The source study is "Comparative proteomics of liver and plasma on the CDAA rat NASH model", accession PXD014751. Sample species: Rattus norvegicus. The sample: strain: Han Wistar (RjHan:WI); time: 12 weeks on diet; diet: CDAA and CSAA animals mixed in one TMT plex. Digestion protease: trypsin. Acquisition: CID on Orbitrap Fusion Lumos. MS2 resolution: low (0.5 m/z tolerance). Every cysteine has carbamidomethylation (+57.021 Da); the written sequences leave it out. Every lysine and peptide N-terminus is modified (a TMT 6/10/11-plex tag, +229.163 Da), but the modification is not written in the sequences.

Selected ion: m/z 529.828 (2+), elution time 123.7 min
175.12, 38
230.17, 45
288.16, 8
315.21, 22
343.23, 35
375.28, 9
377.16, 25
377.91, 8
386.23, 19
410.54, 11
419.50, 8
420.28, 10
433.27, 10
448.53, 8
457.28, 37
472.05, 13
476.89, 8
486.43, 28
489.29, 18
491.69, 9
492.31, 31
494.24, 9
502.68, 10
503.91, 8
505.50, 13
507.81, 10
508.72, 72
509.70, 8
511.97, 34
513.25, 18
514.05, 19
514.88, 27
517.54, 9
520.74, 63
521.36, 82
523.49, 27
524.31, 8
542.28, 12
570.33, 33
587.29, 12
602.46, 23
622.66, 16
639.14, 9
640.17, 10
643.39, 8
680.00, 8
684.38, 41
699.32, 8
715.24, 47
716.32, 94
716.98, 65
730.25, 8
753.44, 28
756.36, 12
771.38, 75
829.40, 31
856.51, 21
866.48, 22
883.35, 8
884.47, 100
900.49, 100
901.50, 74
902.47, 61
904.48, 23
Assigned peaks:
175.12,y1
288.16,y2
375.28,y3
489.29,y4
602.46,y5
715.24,y6
457.28,b2
570.33,b3
684.38,b4
771.38,b5
884.47,b6
753.44,b5-H2O
866.48,b6-H2O
542.28,a3
856.51,a6
520.74,parent-H2O(2+)
Peptide call: NILNSIR
Confidence: 90%
Lower-ranked matches: LNLSQVR (prob. 10%)
Mods: only the fixed ones; Bonds covered: 6 of 6; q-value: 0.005; Protein match: Endothelin-converting enzyme-like 1 (Ecel1, Q9JHL3); Position in protein: 538-544; Neutral mass: 1057.641 Da; Residues the ladder does not order: none